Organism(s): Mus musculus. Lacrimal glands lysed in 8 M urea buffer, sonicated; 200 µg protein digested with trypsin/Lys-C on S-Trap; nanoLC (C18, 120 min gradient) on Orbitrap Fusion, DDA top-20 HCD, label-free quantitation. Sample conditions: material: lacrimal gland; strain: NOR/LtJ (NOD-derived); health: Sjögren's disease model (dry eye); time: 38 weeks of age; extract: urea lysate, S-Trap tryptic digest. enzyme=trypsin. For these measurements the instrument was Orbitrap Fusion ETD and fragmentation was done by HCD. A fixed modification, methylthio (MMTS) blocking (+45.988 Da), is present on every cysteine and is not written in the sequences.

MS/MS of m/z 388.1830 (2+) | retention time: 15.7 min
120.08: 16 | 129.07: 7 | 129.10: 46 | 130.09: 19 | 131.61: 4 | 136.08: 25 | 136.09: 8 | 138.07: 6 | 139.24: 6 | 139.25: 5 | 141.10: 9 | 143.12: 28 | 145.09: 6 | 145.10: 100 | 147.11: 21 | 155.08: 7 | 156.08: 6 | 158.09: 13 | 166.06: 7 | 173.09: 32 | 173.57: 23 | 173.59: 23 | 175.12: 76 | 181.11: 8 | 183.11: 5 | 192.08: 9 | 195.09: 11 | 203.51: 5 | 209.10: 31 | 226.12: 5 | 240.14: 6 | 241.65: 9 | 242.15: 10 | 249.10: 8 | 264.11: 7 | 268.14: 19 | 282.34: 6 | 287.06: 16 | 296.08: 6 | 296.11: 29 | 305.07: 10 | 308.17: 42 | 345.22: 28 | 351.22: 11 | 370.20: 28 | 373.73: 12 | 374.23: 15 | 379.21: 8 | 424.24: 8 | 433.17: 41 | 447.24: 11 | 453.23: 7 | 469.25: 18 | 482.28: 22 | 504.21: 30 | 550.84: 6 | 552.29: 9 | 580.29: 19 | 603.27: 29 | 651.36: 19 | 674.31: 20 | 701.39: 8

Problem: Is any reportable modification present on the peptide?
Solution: None to report.

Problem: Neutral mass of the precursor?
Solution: Using (m/z − 1.00728) × 2, the mass is 774.351 Da.

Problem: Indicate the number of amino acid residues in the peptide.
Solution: Peptide length = 7 residues.

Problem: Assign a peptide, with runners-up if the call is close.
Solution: TAVAHCK (near certain, 99%)

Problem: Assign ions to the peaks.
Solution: 147.11 (y1+), 296.11 (y2+), 433.17 (y3+), 504.21 (y4+), 603.27 (y5+), 674.31 (y6+), 173.09 (b2+), 129.10 (y1-H2O+), 130.09 (y1-NH3+), 155.08 (b2-H2O+), 145.10 (a2+), 242.15 (int(AVA)), 308.17 (int(VAH)), 379.21 (int(AVAH))